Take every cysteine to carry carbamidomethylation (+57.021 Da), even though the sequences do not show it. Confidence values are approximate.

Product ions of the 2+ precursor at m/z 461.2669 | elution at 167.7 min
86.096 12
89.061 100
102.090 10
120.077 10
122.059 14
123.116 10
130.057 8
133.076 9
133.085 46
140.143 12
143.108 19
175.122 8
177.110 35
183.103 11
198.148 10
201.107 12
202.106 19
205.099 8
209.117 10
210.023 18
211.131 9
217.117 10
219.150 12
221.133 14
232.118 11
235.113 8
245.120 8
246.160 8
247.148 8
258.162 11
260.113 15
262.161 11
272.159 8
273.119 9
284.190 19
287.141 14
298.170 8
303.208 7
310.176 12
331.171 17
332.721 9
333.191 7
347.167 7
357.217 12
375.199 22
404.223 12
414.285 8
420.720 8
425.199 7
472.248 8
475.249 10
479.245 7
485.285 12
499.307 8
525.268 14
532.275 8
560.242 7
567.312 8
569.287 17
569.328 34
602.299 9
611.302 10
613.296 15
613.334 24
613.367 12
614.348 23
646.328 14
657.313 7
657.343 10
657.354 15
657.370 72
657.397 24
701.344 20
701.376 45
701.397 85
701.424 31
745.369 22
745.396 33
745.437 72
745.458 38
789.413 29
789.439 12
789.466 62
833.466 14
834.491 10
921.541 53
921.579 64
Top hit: unidentified
Measured neutral mass: 920.519 Da

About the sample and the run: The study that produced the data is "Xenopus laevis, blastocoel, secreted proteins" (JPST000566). Sample source (organism): Xenopus laevis. Digestion protease: trypsin.